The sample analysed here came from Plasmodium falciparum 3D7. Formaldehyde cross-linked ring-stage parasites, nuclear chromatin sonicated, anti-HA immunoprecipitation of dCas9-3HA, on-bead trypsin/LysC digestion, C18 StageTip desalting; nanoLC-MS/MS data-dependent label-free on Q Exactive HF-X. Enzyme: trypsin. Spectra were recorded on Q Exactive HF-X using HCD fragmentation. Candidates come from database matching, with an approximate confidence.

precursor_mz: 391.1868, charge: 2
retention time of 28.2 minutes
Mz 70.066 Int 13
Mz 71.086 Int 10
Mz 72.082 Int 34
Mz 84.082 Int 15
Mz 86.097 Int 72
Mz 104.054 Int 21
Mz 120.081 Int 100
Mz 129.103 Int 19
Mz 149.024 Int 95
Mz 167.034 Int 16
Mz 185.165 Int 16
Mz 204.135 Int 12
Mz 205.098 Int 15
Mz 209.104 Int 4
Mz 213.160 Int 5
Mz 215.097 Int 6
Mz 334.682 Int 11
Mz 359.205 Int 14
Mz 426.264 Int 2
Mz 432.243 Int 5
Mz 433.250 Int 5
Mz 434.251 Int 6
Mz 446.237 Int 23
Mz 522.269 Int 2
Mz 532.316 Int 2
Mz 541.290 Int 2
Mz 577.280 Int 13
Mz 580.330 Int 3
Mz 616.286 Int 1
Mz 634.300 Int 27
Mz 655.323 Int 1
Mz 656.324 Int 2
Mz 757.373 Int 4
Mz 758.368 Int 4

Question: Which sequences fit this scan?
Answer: FGMSPSR, probability 98%

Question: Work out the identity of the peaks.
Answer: 70.07 = Imm-P, 104.05 = Imm-M, 120.08 = Imm-F, 205.10 = b2, 359.21 = y3, 446.24 = y4, 577.28 = y5, 616.29 = y6-H2O, 634.30 = y6

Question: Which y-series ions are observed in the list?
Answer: y3, y4, y5 and y6.